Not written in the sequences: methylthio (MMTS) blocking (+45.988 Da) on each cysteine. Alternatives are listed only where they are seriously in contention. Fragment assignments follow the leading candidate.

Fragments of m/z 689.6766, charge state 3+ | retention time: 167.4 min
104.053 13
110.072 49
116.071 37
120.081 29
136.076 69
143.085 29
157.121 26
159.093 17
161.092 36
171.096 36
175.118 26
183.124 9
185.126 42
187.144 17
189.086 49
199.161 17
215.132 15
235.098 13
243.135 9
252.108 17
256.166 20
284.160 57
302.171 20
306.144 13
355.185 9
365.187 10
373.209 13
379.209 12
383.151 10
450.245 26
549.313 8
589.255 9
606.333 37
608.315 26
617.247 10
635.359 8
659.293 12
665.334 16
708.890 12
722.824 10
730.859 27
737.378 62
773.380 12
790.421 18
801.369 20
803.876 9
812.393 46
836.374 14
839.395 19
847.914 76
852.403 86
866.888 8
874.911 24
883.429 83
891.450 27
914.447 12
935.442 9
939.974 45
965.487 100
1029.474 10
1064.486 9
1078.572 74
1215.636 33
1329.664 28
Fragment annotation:
ion	m/z
y1 +R	175.118
y3 +GF	379.209
y4 +A	450.245
y5 +V	549.313
y6 +G	606.333
y7 +M	737.378
y9 +ID	965.487
y10 +L	1078.572
y12 +NH	1329.664
y12++	665.334
y13++ +M	730.859
y14++ +Y	812.393
y15++ +A	847.914
y16++ +A	883.429
y17++ +I	939.974
b2 +ST	189.086
b3 +I	302.171
b4 +A	373.209
b8	852.403
b11 +HLI	1215.636
b11++	608.315
y14-NH3++	803.876
y15-NH3++	839.395
y16-NH3++	874.911
b3-H2O	284.160
b13-NH3++	722.824
a2	161.092
internal NH	252.108
internal IAA	256.166
internal AAY	306.144
internal MNH	383.151
imm. M	104.053
imm. H	110.072
imm. F	120.081
imm. Y	136.076
Sequence: STIAAYMNHLIDMGVAGFR
Conf.: confident
Bonds covered: 16 of 18
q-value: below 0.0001
Measured neutral mass: 2066.008 Da

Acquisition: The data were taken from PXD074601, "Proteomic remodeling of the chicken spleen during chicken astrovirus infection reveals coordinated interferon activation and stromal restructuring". Organism: Gallus gallus. Digest: trypsin. Mass spectrometer: Q Exactive.